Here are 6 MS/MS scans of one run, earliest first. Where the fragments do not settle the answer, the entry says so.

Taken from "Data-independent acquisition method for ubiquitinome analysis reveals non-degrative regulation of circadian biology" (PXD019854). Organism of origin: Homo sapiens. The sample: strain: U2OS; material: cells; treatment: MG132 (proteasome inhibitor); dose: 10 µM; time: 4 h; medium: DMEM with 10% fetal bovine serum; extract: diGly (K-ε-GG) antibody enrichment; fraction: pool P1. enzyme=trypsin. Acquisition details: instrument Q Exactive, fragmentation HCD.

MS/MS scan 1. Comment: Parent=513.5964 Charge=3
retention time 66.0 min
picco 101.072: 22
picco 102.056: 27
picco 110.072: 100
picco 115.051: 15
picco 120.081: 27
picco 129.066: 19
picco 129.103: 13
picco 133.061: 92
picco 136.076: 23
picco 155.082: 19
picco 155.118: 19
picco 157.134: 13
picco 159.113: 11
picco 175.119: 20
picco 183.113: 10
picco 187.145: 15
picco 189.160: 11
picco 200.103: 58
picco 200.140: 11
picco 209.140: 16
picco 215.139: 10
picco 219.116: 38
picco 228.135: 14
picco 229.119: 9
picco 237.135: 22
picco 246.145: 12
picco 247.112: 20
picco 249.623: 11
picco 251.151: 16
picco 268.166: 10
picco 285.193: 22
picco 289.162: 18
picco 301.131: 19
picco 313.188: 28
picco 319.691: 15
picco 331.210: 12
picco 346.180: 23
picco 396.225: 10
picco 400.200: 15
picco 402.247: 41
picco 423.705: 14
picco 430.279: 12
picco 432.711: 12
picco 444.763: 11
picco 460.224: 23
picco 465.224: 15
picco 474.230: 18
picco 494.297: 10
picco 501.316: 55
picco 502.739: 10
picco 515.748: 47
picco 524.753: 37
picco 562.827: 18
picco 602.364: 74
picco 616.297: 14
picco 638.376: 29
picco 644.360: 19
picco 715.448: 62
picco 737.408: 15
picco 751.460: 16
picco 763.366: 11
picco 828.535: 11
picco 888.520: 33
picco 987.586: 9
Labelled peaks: 110.072 immonium H, 115.051 y_1-H2O, 120.081 immonium F, 133.061 y_1, 228.135 y_2-H2O, 229.119 y_2-NH3, 246.145 y_2, 423.705 b_7-H2O^2+, 432.711 b_7^2+, 474.230 b_8-H2O^2+, 524.753 b_9-H2O^2+, 616.297 b_5, 763.366 b_6
Peptide call: NNHHLFTTTINLN, 80%

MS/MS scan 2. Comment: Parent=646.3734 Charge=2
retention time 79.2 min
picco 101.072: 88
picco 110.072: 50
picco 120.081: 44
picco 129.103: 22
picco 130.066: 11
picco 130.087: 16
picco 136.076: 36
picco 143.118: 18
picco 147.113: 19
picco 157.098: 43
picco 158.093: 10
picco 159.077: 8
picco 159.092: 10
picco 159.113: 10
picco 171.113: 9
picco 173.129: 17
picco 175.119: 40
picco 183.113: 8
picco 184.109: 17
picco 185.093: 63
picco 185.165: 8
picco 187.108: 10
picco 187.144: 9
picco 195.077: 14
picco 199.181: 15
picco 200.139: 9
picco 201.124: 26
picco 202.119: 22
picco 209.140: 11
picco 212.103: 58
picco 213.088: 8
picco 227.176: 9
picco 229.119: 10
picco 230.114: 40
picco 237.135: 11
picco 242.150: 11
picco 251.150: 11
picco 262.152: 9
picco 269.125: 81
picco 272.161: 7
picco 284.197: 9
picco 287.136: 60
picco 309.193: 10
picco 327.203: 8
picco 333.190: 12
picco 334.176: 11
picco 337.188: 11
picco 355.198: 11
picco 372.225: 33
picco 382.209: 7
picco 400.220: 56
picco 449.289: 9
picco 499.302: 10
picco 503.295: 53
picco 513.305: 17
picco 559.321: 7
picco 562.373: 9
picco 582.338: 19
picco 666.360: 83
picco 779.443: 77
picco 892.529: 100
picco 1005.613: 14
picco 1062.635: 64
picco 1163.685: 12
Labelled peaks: 101.072 a_1, 136.076 immonium Y, 143.118 int(GI-CO), 158.093 y_1-NH3, 159.077 int(TG), 171.113 int(GI), 175.119 y_1, 199.181 int(IL-CO), 202.119 a_2, 212.103 b_2-H2O, 227.176 int(IL), 230.114 b_2, 242.150 int(GLA), 262.152 y_2, 269.125 b_3-H2O, 272.161 int(TGI), 284.197 int(GIL), 287.136 b_3, 333.190 y_3, 334.176 int(LYG), 372.225 a_4, 382.209 b_4-H2O, 400.220 b_4, 503.295 y_5, 513.305 b_5, 666.360 y_6, 779.443 y_7, 892.529 y_8, 1005.613 y_9, 1062.635 y_10, 1163.685 y_11
Peptide call: (cam)-ATGILLYGLASR, 90%
Precursor error: +2.1 ppm; Intensity explained: 66%; Backbone bonds with an ion: 10 of 11; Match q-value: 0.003

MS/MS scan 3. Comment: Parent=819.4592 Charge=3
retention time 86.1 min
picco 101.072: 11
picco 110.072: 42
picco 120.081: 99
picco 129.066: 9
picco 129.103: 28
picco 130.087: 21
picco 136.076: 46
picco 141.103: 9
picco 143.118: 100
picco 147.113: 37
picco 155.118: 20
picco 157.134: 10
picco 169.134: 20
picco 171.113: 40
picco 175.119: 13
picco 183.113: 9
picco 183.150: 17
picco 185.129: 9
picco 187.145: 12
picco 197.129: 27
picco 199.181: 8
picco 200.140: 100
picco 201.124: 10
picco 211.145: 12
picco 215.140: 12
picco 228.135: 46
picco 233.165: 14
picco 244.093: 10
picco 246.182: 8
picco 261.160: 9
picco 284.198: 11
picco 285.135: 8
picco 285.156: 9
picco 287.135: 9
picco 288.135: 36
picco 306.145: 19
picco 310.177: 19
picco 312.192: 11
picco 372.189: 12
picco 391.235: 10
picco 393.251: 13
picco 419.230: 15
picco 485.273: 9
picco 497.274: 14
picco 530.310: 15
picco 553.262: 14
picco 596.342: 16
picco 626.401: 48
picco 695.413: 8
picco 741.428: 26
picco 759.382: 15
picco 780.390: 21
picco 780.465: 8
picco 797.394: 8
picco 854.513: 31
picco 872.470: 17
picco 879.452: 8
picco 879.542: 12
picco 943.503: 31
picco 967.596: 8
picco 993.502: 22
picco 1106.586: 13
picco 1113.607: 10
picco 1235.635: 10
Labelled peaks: 129.103 y_1-H2O, 130.087 y_1-NH3, 136.076 immonium Y, 147.113 y_1, 169.134 a_2, 197.129 b_2, 284.198 int(AVL), 285.156 int(NAV), 287.135 int(TNA), 310.177 y_2, 312.192 int(PLT), 393.251 b_4-H2O, 485.273 int(K(gg)EI), 497.274 int(PLTNA), 553.262 y_4, 596.342 b_6, 695.413 b_7, 780.390 y_6, 872.470 y_14-NH3^2+, 879.452 y_7, 993.502 y_8, 1106.586 y_9, 1235.635 y_10
Peptide call: VPLTNAVLAVK(gg)EINVNINEYK as its M+1 isotope, 99%
Intensity explained: 30%; Backbone bonds with an ion: 11 of 20; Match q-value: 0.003

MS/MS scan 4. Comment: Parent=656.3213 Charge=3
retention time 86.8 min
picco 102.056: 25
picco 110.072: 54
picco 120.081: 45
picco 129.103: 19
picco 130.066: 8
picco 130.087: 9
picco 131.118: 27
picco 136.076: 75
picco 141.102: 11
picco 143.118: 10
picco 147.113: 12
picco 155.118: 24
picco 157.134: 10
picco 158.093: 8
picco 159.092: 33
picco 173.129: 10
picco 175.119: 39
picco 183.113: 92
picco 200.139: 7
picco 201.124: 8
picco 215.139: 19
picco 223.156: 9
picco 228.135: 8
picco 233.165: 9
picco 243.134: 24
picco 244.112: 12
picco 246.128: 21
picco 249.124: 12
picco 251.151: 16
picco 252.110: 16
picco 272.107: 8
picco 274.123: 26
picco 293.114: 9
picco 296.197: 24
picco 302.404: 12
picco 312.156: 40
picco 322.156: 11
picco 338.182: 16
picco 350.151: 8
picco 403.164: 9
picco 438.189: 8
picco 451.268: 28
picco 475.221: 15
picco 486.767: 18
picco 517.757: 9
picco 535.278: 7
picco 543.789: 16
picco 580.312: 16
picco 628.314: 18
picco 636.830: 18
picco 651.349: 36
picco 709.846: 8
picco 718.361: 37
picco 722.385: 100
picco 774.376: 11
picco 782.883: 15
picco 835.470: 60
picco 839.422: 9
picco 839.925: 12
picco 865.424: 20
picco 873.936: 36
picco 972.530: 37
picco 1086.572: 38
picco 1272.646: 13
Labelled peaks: none made
Peptide call: unknown

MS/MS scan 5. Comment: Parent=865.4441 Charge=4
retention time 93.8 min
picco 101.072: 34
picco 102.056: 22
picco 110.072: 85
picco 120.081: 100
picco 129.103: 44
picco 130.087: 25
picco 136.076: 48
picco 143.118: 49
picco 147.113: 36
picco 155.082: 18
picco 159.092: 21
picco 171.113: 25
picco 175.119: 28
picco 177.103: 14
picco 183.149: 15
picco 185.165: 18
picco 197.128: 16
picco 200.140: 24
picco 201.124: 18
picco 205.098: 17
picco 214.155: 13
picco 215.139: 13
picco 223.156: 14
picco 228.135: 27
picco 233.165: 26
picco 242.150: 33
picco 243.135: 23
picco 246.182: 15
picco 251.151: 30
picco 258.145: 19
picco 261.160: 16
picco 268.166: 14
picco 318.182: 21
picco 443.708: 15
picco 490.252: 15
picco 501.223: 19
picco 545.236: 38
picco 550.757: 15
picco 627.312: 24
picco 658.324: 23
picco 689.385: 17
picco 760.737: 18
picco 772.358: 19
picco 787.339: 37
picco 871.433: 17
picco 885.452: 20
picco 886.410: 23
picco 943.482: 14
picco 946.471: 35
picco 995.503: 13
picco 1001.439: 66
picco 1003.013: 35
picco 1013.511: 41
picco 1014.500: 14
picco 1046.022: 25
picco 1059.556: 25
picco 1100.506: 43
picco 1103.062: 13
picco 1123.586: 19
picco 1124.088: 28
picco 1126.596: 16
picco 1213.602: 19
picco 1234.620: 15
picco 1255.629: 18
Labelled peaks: 101.072 immonium Q, 102.056 immonium E, 110.072 immonium H, 129.103 y_1-H2O, 130.087 y_1-NH3, 136.076 immonium Y, 143.118 int(IG-CO), 147.113 y_1, 171.113 int(IG), 200.140 int(IN-CO), 201.124 int(LS), 214.155 int(LQ-CO), 215.139 int(LE-CO), 228.135 int(IN), 242.150 int(LQ), 243.135 int(LE), 258.145 y_2-H2O, 443.708 y_7^2+, 490.252 y_4, 501.223 y_8^2+, 545.236 b_4, 550.757 y_9^2+, 627.312 y_5, 658.324 b_5, 772.358 b_6, 787.339 y_6, 885.452 b_7, 886.410 y_7, 946.471 b_17^2+, 995.503 b_9-H2O, 1001.439 y_8, 1003.013 b_18^2+, 1013.511 b_9, 1046.022 y_18^2+, 1059.556 b_19^2+, 1100.506 y_9, 1123.586 b_20^2+, 1124.088 b_20^2+ M+1, 1126.596 b_10, 1213.602 y_10, 1255.629 b_11
Peptide call: DYIH(ox)INIGALELSANHNILQIVDVC(cam)HDVEK, 70%

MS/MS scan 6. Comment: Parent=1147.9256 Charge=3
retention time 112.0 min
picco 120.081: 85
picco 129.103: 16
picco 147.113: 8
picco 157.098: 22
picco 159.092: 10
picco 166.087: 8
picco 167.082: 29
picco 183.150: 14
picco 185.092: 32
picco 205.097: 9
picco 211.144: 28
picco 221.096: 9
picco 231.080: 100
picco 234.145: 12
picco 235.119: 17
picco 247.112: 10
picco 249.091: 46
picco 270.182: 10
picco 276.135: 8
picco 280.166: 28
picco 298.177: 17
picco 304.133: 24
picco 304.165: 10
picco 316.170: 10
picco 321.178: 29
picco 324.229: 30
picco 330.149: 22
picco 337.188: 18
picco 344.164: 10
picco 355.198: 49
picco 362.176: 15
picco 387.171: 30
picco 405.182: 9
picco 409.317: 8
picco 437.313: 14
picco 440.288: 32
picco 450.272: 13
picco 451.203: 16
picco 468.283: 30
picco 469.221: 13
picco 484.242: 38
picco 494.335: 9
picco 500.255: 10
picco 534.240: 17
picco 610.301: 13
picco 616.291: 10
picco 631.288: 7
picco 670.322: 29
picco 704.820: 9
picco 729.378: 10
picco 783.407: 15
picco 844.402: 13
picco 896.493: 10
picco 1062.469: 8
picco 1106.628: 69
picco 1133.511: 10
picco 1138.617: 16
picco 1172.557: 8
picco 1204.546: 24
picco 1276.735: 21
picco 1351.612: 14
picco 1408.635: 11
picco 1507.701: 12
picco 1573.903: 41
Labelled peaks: 120.081 immonium F, 129.103 y_1-H2O, 147.113 y_1, 159.092 immonium W, 234.145 y_2, 276.135 int(AFG), 280.166 int(LPS-H2O), 298.177 int(LPS), 304.133 int(GVM(ox)), 304.165 a_3, 321.178 y_3, 324.229 int(IPL), 344.164 int(M(ox)TL-H2O), 355.198 int(PSIG), 362.176 int(M(ox)TL), 405.182 int(GVM(ox)T), 437.313 int(IPLL), 451.203 int(FGVM(ox)), 468.283 int(PSIGI), 469.221 b_4, 484.242 y_4, 610.301 int(PHFLD), 616.291 b_5, 670.322 y_5, 704.820 b_12^2+, 729.378 b_6, 783.407 y_6, 844.402 b_7, 896.493 y_7, 1062.469 b_8, 1106.628 y_9, 1133.511 b_9, 1204.546 b_10, 1276.735 y_11, 1351.612 b_11, 1408.635 b_12, 1507.701 b_13, 1573.903 y_14
Peptide call: FSPHFLDW(diox)AAFGVM(ox)TLPSIGIPLLLWYSSK, 90%
Precursor error: +0.9 ppm; Intensity explained: 60%; Backbone bonds with an ion: 20 of 29; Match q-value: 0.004